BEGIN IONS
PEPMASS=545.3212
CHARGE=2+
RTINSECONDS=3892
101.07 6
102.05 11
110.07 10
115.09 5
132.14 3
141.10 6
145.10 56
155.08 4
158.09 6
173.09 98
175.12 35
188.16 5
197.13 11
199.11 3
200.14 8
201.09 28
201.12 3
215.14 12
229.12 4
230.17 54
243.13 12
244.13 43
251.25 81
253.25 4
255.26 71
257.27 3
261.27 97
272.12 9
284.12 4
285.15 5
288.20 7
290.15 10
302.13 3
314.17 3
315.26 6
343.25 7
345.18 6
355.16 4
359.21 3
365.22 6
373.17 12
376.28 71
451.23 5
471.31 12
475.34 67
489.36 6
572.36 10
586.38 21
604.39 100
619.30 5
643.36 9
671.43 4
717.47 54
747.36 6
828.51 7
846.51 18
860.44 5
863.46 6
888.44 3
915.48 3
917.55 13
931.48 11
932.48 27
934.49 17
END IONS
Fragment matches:
* 102.05 = E immonium
* 145.10 = a(2)
* 155.08 = b(2)-H2O
* 173.09 = b(2)
* 201.09 = int. AE
* 201.12 = int. EV-CO
* 215.14 = int. EI-CO
* 229.12 = int. EV
* 230.17 = tag ion
* 243.13 = int. EI
* 244.13 = b(3)
* 272.12 = int. AAE
* 314.17 = int. AEI
* 345.18 = a(4)
* 355.16 = b(4)-H2O
* 373.17 = b(4)
* 376.28 = y(1)
* 475.34 = y(2)
* 586.38 = y(3)-H2O
* 604.39 = y(3)
* 717.47 = y(4)
* 828.51 = y(5)-H2O
* 846.51 = y(5)
* 917.55 = y(6)
Proposed peptide: TAAEIEVK[TMT6plex] 99%
PTMs: a TMT 6/10/11-plex tag on K8
Calculated monoisotopic mass: 1088.6280 Da
Precursor error: -0.2 ppm
Share of listed intensity explained: 57%
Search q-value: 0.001
Measured neutral mass: 1088.628 Da
Order taken from the database: T1-A2

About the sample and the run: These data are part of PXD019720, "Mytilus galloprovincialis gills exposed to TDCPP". Species sampled: Mytilus galloprovincialis. The sample: run type: fraction series; material: gills; mixed conditions: control, solvent control (acetone) and TDCPP 10 µg/L at 7 and 28 days; extract: high pH reversed-phase peptide fraction; fraction: fraction 1. Digested with trypsin. The data come from LTQ Orbitrap Elite.